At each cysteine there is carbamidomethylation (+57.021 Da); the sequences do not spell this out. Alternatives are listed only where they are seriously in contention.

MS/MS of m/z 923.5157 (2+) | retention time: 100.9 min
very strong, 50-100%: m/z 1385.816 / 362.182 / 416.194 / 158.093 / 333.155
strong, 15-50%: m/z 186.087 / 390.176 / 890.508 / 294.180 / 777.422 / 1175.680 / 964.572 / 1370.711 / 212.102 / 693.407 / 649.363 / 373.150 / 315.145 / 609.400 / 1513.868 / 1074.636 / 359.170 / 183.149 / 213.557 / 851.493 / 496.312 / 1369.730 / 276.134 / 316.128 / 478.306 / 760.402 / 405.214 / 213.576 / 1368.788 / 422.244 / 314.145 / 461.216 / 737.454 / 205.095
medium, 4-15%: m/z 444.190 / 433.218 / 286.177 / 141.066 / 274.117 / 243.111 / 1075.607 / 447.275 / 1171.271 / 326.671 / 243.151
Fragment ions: 158.093 (a2), 186.087 (b2), 205.095 (FG internal), 243.111 (QN internal), 276.134 (QF internal), 286.177 (TK[Propionyl] internal), 294.180 (y2), 315.145 (b3-H2O), 316.128 (b3-NH3), 333.155 (b3), 362.182 (a4), 373.150 (b4-NH3), 390.176 (b4), 405.214 (y3-NH3), 422.244 (y3), 433.218 (a5), 444.190 (b5-NH3), 461.216 (b5), 496.312 (PLTK[Propionyl] internal), 609.400 (PLTK[Propionyl]L internal), 649.363 (y5), 693.407 (y11^2), 737.454 (PLTK[Propionyl]LQ internal), 760.402 (y6-NH3), 777.422 (y6), 890.508 (y7), 1074.636 (y8), 1175.680 (y9), 1368.788 (y11-NH3), 1385.816 (y11), 1513.868 (y13)
Best match: NAFGAPLTK[Propionyl]LQNIQFK
ID confidence: 0.90
Mods: propionylation on K9 | Theoretical neutral mass: 1845.0149 Da | Share of listed intensity explained: 70% | Bond coverage: 11 of 15 | From protein: Short-chain specific acyl-CoA dehydrogenase, mitochondrial (Acads, Q07417) | Protein positions: 298-313 | Observed mass: 1845.017 Da | Stretches of unproven order: N1-A2, P6-L7, N12-I13, F15-K16

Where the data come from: In terms of species, the sample is from Mus musculus. Urea lysis, reduction, alkylation, trypsin digestion; acetyl-lysine peptide immunoaffinity enrichment (PTMScan kit); label-free nano-LC (C18, 170 min gradient) on Q Exactive HF, positive mode, data-dependent top 10 acquisition. Recorded for this sample: strain: 3T3-L1; material: differentiating adipocyte cells; extract: acetyl-lysine peptide immunoaffinity enrichment. Enzyme: trypsin. The instrument was Q Exactive HF.